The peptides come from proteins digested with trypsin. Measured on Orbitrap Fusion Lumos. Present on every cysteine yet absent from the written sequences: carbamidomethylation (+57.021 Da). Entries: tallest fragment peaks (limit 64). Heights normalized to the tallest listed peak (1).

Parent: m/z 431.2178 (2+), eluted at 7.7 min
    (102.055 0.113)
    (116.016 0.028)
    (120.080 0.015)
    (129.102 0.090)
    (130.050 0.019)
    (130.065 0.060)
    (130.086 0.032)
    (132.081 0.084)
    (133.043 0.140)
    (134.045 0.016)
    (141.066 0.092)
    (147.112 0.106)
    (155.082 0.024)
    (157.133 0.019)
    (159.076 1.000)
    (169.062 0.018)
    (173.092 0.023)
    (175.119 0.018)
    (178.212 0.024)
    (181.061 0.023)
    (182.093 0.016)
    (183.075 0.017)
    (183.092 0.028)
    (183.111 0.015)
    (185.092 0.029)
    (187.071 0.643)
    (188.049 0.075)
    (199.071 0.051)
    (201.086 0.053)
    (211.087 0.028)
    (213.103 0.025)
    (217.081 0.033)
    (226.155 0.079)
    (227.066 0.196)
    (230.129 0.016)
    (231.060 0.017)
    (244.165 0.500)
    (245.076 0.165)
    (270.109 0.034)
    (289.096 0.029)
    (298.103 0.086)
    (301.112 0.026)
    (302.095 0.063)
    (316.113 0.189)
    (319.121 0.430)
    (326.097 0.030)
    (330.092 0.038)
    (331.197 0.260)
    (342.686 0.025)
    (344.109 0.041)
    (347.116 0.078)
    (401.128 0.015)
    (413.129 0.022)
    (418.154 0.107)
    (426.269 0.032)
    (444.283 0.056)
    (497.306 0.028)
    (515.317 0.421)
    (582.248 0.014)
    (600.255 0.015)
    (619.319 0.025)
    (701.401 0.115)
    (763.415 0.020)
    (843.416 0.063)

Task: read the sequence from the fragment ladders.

The precursor appears at m/z 431.2178 with charge 2+; its neutral mass is 860.421 Da.

y ions: C-terminus first, starting mass water plus a proton (19.018):
y1 147.112: +128.094 = K
y2 244.165: +97.053 = P
y3 331.197: +87.032 = S
y4 444.283: +113.086 = L/I
y5 515.317: +71.034 = A
y6 701.401: +186.084 = W
Last y ion to MH+: 160.03 = C(+57.02)

b series, read from the N-terminus, beginning at a proton (1.007):
b2 347.116: +346.109 = a gap that may be C(+57.02) + W (this step gives no order)
b3 418.154: +71.038 = A

CWALSPK matches; calculated mass 860.421 Da. Caveat: nothing in these steps tells L from I.

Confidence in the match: near certain, 99%
Explained peaks: y1-H2O = 129.102; y1-NH3 = 130.086; a1 = 133.043; a1 M+1 = 134.045; y1 = 147.112; y2-H2O = 226.155; y2 = 244.165; a2 = 319.121; y3 = 331.197; y6-NH3++ = 342.686; b2 = 347.116; b3 = 418.154; y4-H2O = 426.269; y4 = 444.283; y5-H2O = 497.306; y5 = 515.317; b5-H2O = 600.255; y6 = 701.401